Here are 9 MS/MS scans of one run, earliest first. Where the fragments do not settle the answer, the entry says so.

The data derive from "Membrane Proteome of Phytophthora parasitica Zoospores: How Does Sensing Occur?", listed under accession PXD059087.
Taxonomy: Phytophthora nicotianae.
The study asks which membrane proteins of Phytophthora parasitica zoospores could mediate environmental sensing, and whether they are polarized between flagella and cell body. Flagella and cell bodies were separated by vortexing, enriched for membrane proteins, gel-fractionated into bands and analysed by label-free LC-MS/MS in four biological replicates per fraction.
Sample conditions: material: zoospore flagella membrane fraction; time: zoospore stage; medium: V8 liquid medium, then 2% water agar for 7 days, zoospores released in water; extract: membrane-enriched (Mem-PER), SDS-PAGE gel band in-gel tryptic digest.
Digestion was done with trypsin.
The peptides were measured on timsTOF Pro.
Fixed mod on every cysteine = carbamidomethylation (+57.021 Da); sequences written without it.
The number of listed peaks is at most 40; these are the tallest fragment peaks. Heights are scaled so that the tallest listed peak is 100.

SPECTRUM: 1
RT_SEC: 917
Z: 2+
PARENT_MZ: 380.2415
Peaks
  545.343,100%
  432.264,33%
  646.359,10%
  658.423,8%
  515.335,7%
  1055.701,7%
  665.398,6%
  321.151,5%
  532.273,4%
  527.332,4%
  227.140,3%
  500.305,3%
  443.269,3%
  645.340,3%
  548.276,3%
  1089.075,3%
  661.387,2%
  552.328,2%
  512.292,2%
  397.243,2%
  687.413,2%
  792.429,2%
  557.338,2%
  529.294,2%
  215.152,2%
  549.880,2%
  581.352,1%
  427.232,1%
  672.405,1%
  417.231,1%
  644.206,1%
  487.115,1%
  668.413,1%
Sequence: TILSVAR
Probability: 75%
Fragment ions:
b4-18	397.243
y4	432.264
y5-18	527.332
y5	545.343
y6	658.423

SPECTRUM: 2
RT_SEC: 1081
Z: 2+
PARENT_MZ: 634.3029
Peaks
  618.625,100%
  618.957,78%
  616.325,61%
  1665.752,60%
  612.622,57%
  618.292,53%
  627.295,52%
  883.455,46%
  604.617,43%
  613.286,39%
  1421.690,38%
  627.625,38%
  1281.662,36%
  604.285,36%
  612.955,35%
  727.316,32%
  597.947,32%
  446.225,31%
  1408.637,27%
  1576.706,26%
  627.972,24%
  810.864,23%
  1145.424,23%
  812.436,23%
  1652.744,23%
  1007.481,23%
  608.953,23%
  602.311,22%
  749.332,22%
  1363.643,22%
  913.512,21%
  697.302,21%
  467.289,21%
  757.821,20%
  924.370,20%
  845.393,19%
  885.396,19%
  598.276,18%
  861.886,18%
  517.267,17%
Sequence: unassigned

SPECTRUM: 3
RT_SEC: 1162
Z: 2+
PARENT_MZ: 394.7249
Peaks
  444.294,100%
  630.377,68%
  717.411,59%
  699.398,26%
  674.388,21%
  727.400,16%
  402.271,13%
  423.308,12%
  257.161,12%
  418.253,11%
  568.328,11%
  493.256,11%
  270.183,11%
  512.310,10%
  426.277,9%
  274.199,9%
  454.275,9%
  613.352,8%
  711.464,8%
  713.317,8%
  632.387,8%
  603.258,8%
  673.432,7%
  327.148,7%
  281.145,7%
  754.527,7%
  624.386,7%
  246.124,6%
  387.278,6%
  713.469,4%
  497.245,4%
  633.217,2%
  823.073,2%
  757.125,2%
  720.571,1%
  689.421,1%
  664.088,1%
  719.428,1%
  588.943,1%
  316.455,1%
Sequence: ASWGLVR
Probability: 85%
Bonds covered: 4 of 6
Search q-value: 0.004
Fragment ions:
y2-17	257.161
int(GLV)	270.183
b3-18	327.148
y3	387.278
y4	444.294
b5-18	497.245
y5-17	613.352
y5	630.377
y6-18	699.398
y6	717.411

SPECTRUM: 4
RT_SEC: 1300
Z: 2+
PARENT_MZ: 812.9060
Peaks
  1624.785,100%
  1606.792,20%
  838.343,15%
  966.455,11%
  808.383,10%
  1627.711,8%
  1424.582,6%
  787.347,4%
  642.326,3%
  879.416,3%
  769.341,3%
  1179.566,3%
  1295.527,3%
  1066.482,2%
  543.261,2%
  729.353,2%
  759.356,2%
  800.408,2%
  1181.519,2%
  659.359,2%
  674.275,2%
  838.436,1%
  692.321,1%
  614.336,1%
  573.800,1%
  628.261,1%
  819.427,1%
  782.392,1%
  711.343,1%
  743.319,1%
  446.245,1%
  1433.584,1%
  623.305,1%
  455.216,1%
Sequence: QLGFGGVSAPSSSSTSR
Probability: 90%
Bonds covered: 6 of 16
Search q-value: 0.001
Fragment ions:
b4	446.245
b6-17	543.261
b7-17	642.326
b7	659.359
y15^2	692.321
y7	711.343
b8-17	729.353
b9-17	800.408
y8	808.383
y9	879.416
y10	966.455
y13	1179.566

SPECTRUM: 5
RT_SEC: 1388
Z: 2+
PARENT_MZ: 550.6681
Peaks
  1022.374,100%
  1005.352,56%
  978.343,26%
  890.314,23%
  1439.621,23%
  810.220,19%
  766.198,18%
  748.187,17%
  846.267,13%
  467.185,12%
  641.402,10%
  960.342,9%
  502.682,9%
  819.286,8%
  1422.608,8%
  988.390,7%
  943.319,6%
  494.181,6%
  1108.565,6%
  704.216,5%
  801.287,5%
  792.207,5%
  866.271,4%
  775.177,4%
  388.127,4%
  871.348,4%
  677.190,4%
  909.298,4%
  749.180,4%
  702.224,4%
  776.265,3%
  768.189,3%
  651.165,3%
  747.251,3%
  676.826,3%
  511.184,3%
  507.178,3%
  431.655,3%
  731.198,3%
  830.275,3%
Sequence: unidentified

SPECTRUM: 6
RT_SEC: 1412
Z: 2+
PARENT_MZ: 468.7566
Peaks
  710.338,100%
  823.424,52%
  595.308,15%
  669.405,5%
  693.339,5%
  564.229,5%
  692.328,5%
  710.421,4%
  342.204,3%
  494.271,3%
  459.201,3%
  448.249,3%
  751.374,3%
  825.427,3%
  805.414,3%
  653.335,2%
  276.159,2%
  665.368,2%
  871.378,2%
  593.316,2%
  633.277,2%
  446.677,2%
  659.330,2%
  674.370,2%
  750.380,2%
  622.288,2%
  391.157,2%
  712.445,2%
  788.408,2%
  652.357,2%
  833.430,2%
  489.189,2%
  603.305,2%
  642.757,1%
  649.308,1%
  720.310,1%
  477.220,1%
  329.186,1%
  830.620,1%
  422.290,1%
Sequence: LLDFDSVK
Probability: 85%
Bonds covered: 3 of 7
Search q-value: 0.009
Fragment ions:
b3	342.204
y5	595.308
y6-18	692.328
y6	710.338
y7-18	805.414
y7	823.424

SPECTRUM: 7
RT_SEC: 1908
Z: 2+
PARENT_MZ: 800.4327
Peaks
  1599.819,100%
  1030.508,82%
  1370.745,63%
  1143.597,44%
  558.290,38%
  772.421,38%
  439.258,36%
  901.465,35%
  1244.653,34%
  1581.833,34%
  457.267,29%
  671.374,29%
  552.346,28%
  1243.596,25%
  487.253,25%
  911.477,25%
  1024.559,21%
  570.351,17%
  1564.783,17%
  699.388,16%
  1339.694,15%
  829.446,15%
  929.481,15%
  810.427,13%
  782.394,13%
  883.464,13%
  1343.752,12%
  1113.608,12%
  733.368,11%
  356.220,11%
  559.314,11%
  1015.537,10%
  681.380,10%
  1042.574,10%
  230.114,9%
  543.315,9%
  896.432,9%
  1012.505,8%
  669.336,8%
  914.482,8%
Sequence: unassigned

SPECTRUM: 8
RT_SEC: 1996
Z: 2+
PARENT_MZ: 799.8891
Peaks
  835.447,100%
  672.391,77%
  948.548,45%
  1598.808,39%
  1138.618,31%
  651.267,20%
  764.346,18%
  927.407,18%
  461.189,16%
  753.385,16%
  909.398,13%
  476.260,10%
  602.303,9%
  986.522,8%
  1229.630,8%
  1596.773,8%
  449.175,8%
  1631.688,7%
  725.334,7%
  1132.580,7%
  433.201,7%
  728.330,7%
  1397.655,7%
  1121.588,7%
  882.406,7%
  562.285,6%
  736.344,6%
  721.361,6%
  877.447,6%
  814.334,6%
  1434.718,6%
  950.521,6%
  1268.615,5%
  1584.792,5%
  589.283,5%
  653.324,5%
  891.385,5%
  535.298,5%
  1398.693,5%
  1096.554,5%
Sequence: no confident match

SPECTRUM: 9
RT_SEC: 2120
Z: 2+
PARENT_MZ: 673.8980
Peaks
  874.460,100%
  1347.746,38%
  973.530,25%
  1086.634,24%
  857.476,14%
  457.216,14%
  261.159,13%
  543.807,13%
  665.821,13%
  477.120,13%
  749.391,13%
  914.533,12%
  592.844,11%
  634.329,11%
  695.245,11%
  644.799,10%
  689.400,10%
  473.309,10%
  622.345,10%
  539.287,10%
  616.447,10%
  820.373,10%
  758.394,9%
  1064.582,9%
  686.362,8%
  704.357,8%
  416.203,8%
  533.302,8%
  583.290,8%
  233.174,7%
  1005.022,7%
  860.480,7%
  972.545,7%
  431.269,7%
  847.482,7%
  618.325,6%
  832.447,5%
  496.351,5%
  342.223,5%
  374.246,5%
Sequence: LFLVGLSGLQGDK
Probability: 45%
Fragment ions:
b2	261.159
b3	374.246
b4	473.309
y11^2	543.807
y7	704.357
y9	874.460
y10	973.530
y11	1086.634